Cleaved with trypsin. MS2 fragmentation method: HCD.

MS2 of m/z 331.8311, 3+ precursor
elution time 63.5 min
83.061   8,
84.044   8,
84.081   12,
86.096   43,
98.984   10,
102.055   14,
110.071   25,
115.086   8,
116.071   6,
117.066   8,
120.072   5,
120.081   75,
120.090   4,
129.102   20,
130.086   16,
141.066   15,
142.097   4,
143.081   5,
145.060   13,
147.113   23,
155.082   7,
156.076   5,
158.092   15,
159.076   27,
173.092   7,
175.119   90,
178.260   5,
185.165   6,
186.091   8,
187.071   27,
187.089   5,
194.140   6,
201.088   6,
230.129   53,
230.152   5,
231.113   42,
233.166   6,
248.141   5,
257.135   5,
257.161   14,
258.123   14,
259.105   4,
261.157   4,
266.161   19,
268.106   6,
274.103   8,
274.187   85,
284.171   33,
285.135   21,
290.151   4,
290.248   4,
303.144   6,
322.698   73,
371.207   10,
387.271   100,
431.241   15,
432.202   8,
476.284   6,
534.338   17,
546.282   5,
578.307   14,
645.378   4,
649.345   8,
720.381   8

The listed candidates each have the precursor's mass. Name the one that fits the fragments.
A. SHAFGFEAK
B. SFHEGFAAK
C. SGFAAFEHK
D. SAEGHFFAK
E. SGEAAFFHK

It's E: SGEAAFFHK.

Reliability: very strong, 99%
Fragment ions: 147.113 is y1, 284.171 is y2, 431.241 is y3, 578.307 is y4, 649.345 is y5, 720.381 is y6, 145.060 is b2, 274.103 is b3, 129.102 is y1-H2O, 130.086 is y1-NH3, 266.161 is y2-H2O, 117.066 is a2, 290.151 is internal-AAF, 432.202 is internal-FFH, 84.044 is E-H2O immonium, 84.081 is K-NH3 immonium, 102.055 is E immonium, 110.071 is H immonium, 120.081 is F immonium